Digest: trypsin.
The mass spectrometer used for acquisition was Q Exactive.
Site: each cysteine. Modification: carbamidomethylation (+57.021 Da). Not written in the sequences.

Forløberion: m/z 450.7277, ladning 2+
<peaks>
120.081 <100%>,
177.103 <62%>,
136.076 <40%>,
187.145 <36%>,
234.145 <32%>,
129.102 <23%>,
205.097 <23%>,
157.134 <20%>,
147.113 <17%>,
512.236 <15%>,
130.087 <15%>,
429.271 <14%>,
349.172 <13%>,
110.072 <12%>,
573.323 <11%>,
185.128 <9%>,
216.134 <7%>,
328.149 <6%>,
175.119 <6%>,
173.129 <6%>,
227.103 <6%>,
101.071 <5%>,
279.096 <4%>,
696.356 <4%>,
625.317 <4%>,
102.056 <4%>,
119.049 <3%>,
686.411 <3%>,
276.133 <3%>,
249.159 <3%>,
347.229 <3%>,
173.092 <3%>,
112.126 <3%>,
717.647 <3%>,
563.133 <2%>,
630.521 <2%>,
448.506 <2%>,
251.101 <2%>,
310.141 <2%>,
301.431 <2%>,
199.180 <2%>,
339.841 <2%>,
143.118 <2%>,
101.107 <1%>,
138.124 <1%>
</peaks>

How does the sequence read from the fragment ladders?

The 2+ precursor ion, m/z 450.7277, has neutral mass 899.441 Da.

Beginning at water plus a proton (19.018), read the y ions from the C-terminus:
y1 147.113: +128.095 = K
y2 234.145: +87.032 = S
y3 349.172: +115.027 = D
y4 512.236: +163.064 = Y
y5 625.317: +113.081 = L/I
y6 696.356: +71.039 = A
How far from the last y ion to MH+? 204.09 = a gap (could be F + G, in either order)

b ions, from the N-terminus, starting at a proton (1.007):
b2 205.097: +204.090 = a gap (could be F + G, in either order)
b3 276.133: +71.036 = A

Combined: [204.090 Da]ALYDSK. These steps give only the mass of each gap. Read L as L or I.

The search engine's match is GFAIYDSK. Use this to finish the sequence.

GF weighs 204.090, for the gap of 204.090.
The peptide's calculated mass is 899.439 Da.

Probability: 99%
Annotated peaks: Imm-K = 101.107 | Imm-F = 120.081 | y1-H2O = 129.102 | y1-NH3 = 130.087 | Imm-Y = 136.076 | y1 = 147.113 | AI-CO internal = 157.134 | a2 = 177.103 | AI internal = 185.128 | b2 = 205.097 | y2-H2O = 216.134 | y2 = 234.145 | YD-CO internal = 251.101 | b3 = 276.133 | YD internal = 279.096 | y3 = 349.172 | y4 = 512.236 | y5 = 625.317 | y6 = 696.356